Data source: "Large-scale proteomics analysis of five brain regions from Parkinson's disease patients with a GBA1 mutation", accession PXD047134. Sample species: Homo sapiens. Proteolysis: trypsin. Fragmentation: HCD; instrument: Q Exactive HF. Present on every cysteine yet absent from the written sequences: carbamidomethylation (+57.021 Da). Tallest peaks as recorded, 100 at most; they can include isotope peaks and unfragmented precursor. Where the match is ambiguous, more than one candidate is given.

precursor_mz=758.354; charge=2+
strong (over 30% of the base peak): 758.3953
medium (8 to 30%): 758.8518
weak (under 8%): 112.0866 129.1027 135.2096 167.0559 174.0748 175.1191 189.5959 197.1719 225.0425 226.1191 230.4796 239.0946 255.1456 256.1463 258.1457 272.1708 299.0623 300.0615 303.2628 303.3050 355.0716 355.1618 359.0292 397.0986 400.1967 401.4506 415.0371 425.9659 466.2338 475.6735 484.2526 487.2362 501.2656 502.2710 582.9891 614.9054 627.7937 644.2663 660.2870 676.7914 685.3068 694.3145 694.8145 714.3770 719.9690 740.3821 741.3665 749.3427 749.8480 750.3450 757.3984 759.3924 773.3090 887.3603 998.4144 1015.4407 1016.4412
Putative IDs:
- RNEEDENKPQEK, probability 98%
Formula: C60H98N20O26; Calculated monoisotopic mass: 1514.6961 Da; Matched intensity: 14%; Bond coverage: 6 of 11; Taxon: Homo sapiens; Neutral mass: 1514.693 Da; Residues whose order the peaks leave open: R1-E3, E4-D5, P9-E11
Assignments:
501.2656  y4
400.1967  b3
644.2663  b5
773.3090  b6
887.3603  b7
1015.4407  b8
685.3068  b11++
129.1027  y1-H2O
258.1457  y2-H2O
998.4144  b8-NH3
676.7914  b11-NH3++
749.3427  precursor-H2O++
749.8480  precursor-NH3++
226.1191  int. PQ
355.1618  int. PQE
112.0866  imm. R-NH3
502.2710  y4 M+1
750.3450  precursor-NH3++ M+1
1016.4412  b8 M+1